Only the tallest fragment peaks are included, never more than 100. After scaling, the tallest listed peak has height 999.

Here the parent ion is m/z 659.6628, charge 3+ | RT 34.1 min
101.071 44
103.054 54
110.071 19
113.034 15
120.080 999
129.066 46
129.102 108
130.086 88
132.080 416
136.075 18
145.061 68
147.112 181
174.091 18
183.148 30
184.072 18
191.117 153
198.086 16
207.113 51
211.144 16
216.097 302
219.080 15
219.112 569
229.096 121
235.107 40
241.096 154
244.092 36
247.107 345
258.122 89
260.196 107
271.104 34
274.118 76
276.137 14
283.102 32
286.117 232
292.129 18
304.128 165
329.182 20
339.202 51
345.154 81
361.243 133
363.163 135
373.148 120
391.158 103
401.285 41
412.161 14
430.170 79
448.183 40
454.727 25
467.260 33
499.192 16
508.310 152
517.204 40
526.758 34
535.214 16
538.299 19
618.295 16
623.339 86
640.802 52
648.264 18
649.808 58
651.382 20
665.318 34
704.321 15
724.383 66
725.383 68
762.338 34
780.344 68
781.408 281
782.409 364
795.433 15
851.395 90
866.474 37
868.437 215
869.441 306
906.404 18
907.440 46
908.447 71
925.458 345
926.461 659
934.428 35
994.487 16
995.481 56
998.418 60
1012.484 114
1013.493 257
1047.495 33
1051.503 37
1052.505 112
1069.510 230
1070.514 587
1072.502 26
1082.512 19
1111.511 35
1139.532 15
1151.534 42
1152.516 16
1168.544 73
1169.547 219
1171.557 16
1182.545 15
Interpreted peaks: 101.071 immonium Q; 120.080 immonium F; 129.102 y1-H2O; 130.086 y1-NH3; 147.112 y1; 198.086 b2-H2O; 216.097 b2; 329.182 b3; 665.318 y5; 762.338 y6-H2O; 780.344 y6; 795.433 b7; 851.395 y7; 866.474 b8; 934.428 y8-CH4SO; 998.418 y8; 1111.511 y9; 1182.545 y10
Peptide: TNIPLQQAIM[+15.9949]ADENFQK
Certainty: 99%
PTMs: oxidation on M10; Calculated monoisotopic mass: 1975.9673 Da; Intensity explained: 20%; Backbone bonds with an ion: 9 of 16; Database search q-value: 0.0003; Measured neutral mass: 1975.967 Da

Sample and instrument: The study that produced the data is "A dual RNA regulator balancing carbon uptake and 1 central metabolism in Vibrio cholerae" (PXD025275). The sample originates from Vibrio cholerae O1 biovar El Tor str. N16961. Anti-FLAG co-immunoprecipitation from mid-log LB cultures; SP3 cleanup, reduction, alkylation, trypsin digestion; nanoLC on Acclaim PepMap C18 (50 cm) coupled to Q Exactive Plus; Proteome Discoverer SequestHT search. Sample details: material: cell lysate immunoprecipitate; genotype: wild type with empty vector control; treatment: anti-FLAG pull-down; medium: LB; time: mid-log phase. Digestion enzyme: trypsin. Instrument and fragmentation method: Q Exactive Plus, HCD.